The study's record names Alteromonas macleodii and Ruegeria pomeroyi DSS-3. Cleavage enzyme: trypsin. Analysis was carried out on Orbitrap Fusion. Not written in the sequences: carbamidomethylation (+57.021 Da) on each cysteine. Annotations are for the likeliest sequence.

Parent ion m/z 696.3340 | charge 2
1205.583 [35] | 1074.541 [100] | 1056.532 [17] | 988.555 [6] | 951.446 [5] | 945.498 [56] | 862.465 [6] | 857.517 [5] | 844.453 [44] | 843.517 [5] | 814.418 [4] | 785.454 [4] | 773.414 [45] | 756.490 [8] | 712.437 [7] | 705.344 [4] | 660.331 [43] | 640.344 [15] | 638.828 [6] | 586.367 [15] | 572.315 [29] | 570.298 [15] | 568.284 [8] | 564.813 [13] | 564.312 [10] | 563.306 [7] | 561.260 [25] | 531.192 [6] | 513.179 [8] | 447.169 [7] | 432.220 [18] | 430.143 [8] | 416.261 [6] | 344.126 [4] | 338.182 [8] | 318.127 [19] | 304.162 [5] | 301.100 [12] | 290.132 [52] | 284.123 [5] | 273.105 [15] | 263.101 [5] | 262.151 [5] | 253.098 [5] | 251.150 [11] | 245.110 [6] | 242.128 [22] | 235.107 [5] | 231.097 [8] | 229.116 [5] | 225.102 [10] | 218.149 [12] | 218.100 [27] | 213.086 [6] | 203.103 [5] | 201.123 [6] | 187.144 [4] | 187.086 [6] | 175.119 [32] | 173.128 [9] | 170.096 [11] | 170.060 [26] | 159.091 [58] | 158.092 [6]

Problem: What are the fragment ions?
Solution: y1-NH3+ (158.092), imm(W) (159.091), y1+ (175.119), int VE-CO (201.123), int ET-CO (203.103), int ET-H2O (213.086), int VE (229.116), int ET (231.097), a2+ (290.132), y2+ (304.162), b2+ (318.127), y3+ (432.220), b3+ (447.169), y4+ (561.260), y5+ (660.331), y6+ (773.414), y7+ (844.453), y8+ (945.498), y9-H2O+ (1056.532), y9+ (1074.541), y10+ (1205.583)

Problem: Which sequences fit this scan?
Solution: WMETALVEQER
Certainty: confident

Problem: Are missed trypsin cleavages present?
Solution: Missed cleavages: none.